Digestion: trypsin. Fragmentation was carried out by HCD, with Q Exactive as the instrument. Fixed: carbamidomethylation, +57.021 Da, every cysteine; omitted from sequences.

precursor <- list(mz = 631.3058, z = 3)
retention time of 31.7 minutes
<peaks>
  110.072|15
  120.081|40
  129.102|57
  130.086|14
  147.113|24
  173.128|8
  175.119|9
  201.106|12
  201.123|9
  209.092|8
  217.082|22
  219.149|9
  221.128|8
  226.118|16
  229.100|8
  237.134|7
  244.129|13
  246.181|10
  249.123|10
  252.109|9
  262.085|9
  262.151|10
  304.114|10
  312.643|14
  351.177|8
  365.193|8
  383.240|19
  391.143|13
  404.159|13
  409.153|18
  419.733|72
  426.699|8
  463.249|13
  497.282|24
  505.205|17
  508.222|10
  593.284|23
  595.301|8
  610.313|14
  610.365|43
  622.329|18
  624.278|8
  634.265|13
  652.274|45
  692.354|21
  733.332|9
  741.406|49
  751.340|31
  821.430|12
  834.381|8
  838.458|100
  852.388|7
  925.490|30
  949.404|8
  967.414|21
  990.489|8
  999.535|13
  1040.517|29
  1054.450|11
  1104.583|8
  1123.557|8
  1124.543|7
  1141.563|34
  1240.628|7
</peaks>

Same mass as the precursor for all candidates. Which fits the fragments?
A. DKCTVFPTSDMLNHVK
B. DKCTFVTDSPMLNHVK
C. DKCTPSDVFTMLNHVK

Answer B: DKCTFVTDSPMLNHVK.

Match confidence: 99%
Ion assignments: H immonium at 110.072, F immonium at 120.081, y(1)-H2O at 129.102, y(1)-NH3 at 130.086, y(1) at 147.113, VT-CO internal at 173.128, PM-CO internal at 201.106, VT internal at 201.123, TD internal at 217.082, TF-CO internal at 221.128, b(2)-H2O at 226.118, PM internal at 229.100, HV internal at 237.134, b(2) at 244.129, y(2) at 246.181, TF internal at 249.123, NH internal at 252.109, CT internal at 262.085, TDS internal at 304.114, NHV internal at 351.177, LNH internal at 365.193, y(3) at 383.240, CTF-H2O internal at 391.143, b(3) at 404.159, CTF internal at 409.153, y(7)²⁺ at 419.733, b(7)²⁺ at 426.699, y(8)²⁺ at 463.249, y(4) at 497.282, b(4) at 505.205, CTFV internal at 508.222, PMLNH internal at 593.284, y(5) at 610.365, a(5) at 624.278, b(5)-H2O at 634.265, b(5) at 652.274, PMLNHV internal at 692.354, b(6)-H2O at 733.332, y(6) at 741.406, b(6) at 751.340, y(7)-NH3 at 821.430, b(7)-H2O at 834.381, y(7) at 838.458, b(7) at 852.388, y(8) at 925.490, b(8)-H2O at 949.404, b(8) at 967.414, y(9) at 1040.517, b(9) at 1054.450, y(10)-H2O at 1123.557, y(10)-NH3 at 1124.543, y(10) at 1141.563, y(11) at 1240.628